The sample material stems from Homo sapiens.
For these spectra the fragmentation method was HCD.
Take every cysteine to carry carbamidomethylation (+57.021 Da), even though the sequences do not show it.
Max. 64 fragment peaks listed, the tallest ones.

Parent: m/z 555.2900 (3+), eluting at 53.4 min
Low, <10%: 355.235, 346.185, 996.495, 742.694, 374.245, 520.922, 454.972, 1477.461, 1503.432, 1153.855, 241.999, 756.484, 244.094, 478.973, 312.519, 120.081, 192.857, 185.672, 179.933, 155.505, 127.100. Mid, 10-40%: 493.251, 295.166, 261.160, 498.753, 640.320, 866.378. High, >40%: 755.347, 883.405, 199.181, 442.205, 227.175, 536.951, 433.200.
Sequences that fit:
1. RRIELIQDFEM(+15.99)PT [low]
2. PRSGGARGSFAPGHGPR [very low]
The fragments do not clearly separate these candidates.
Peak annotations, taking the likeliest candidate:
immonium F 120.081